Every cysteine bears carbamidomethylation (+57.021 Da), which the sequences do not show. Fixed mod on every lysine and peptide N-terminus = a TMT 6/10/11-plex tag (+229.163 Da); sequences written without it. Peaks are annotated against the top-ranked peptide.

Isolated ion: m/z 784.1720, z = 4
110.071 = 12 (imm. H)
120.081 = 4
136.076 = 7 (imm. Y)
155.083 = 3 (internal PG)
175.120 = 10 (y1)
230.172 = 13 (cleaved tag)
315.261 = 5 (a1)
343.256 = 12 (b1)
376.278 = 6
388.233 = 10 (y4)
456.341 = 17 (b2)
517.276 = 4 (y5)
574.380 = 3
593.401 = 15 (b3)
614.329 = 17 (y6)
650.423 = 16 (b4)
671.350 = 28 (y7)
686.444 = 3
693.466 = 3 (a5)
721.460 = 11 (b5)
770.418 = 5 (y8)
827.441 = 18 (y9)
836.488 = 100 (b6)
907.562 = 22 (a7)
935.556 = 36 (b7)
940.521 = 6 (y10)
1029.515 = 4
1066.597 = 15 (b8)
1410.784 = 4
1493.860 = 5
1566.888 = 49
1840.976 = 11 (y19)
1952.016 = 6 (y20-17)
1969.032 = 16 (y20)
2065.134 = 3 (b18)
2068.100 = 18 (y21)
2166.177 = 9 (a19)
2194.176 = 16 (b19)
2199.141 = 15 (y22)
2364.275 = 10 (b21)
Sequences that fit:
- LLHGADVMVQGYRPGGLAELGVGPEAAAR - 99%
Calculated mass: 3132.6705 Da | Precursor error: -3.7 ppm | Share of listed intensity explained: 86% | Backbone bonds with an ion: 19 of 28 | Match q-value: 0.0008 | Organism: Cupriavidus necator | Measured neutral mass: 3132.659 Da | Stretches of unproven order: G11-A18

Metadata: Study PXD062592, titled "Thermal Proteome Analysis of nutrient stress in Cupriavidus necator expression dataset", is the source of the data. Origin (species): Cupriavidus necator H16. The sample: strain: H16; material: cells. The digest was prepared with trypsin. Instrument of acquisition: Q Exactive. Peaks come from MaxQuant's processed lists, in which most multiply charged fragments are given as 1+.